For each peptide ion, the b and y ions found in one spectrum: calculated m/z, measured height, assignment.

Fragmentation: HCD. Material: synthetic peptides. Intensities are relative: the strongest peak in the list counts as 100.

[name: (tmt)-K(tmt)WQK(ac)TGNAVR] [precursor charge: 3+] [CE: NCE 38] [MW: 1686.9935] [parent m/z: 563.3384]
ProductMz	int	label
175.119	100	y1
274.187	5	y2
294.218	31	b1(2+)
345.224	4	y3
387.257	19	b2(2+)
451.287	34	b3(2+)
459.267	1	y4
516.289	17	y5
536.339	33	b4(2+)
586.863	23	b5(2+)
587.428	4	b1
615.374	17	b6(2+)
617.337	27	y6
672.395	83	b7(2+)
707.914	53	b8(2+)
757.448	22	b9(2+)
773.507	2	b2
787.442	19	y7
901.566	2	b3
915.501	12	y8
1101.580	17	y9

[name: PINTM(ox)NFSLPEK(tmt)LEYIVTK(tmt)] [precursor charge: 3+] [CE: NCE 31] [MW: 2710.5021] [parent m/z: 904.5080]
ProductMz	int	label
211.144	11	b2
325.187	17	b3
376.276	13	y1
426.235	7	b4
477.323	19	y2
573.270	4	b5
576.392	23	y3
687.313	3	b6
689.476	15	y4
726.466	8	y8(2+)
790.987	2	y9(2+)
809.429	3	b12(2+)
834.381	4	b7
839.513	100	y10(2+)
852.539	17	y5
865.971	2	b13(2+)
896.055	20	y11(2+)
921.413	2	b8
930.492	7	b14(2+)
939.571	50	y12(2+)
981.582	9	y6
1012.024	4	b15(2+)
1013.105	21	y13(2+)
1034.498	4	b9
1068.566	3	b16(2+)
1070.127	30	y14(2+)
1094.666	6	y7
1118.100	1	b17(2+)
1143.645	10	y15(2+)
1168.624	1	b18(2+)
1194.168	10	y16(2+)
1251.190	11	y17(2+)
1678.019	3	y10

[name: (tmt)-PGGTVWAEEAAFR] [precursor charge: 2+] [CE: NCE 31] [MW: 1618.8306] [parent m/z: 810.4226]
ProductMz	int	label
175.119	82	y1
322.187	11	y2
327.223	2	b1
384.244	23	b2
393.224	12	y3
441.266	19	b3
464.262	100	y4
542.314	41	b4
593.304	61	y5
641.382	70	b5
722.347	11	y6
793.384	23	y7
827.461	48	b6
898.498	34	b7
979.463	29	y8
1027.541	35	b8
1078.532	15	y9
1156.584	34	b9
1179.579	6	y10
1227.621	16	b10
1236.601	11	y11
1293.622	14	y12
1298.658	21	b11
1445.726	10	b12

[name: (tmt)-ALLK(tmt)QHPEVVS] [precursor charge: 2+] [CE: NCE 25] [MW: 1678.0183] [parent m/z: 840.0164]
ProductMz	int	label
301.207	4	b1
414.291	3	b2
506.850	2	b5(2+)
527.375	3	b3
530.282	15	y5
575.379	40	b6(2+)
623.905	2	b7(2+)
667.341	4	y6
688.427	27	b8(2+)
689.916	1	y10(2+)
737.961	57	b9(2+)
787.495	100	b10(2+)
795.400	1	y7
884.633	3	b4
1012.692	5	b5
1149.751	14	b6
1152.657	2	y8
1265.741	2	y9